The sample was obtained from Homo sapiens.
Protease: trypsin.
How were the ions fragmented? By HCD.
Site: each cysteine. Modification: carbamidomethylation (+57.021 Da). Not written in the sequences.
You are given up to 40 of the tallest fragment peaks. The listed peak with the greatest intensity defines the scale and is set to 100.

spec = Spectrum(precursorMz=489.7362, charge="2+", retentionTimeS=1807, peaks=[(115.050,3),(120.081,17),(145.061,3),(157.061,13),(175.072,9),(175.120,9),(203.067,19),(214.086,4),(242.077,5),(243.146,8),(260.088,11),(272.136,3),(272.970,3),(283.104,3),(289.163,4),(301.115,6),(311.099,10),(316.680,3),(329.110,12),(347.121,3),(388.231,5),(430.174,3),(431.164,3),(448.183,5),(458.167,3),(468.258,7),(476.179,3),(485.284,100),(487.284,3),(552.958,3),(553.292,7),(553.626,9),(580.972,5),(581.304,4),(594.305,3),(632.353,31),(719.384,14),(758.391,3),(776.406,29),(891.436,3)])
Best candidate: SN[+0.9840]GSFPVNR
Reliability: 0.99
Next best: nothing close
Calculated monoisotopic mass: 977.4567 Da
Species: Homo sapiens
Neutral mass: 977.458 Da
Residues the ladder does not order: none
Ions assigned: immonium F at 120.081; int. GS at 145.061; a2 at 175.072; y1 at 175.120; b2 at 203.067; b3-18 at 242.077; y4(2+) at 243.146; b3 at 260.088; y2-17 at 272.136; y2 at 289.163; y5(2+) at 316.680; b4-18 at 329.110; b4 at 347.121; y3 at 388.231; y4-17 at 468.258; b5-18 at 476.179; y4 at 485.284; y5 at 632.353; y6 at 719.384; y7-18 at 758.391; y7 at 776.406; y8 at 891.436